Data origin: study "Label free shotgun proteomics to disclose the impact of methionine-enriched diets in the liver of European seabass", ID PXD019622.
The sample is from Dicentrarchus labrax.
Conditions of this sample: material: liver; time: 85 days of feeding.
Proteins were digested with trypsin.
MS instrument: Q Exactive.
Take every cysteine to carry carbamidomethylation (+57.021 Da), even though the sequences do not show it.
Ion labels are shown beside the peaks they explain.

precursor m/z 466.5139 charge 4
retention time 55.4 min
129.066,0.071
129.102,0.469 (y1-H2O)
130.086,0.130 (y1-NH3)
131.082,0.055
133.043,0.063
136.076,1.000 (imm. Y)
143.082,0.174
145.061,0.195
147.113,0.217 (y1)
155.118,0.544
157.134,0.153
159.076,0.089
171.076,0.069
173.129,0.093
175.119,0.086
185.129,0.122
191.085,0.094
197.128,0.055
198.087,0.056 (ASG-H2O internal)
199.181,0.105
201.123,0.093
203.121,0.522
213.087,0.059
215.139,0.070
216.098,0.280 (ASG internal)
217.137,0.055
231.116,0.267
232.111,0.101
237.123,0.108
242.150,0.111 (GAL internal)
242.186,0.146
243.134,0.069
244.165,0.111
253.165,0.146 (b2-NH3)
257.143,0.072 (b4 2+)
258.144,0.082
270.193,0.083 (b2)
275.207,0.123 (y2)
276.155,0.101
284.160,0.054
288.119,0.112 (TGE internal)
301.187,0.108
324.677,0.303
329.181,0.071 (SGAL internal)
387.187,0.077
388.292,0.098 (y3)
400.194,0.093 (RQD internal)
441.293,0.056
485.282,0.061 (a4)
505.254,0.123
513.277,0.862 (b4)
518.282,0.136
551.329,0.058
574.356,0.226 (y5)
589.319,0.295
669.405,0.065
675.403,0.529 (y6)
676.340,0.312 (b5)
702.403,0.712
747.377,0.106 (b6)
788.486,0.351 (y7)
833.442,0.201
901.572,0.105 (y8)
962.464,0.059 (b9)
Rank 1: IRQDYASGALLTGELKK
ID confidence: confident
Modified residues: none
Monoisotopic mass: 1862.0262 Da
Precursor mass error: +0.2 ppm
Intensity explained: 49%
Bond coverage: 11 of 16
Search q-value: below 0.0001
From protein: Tryptophan--tRNA ligase, cytoplasmic (wars1, A0A8C4DBT9)
Protein's organism: Dicentrarchus labrax
Order not shown by the fragments: I1-R2, Q3-D4, S7-A9, G13-E14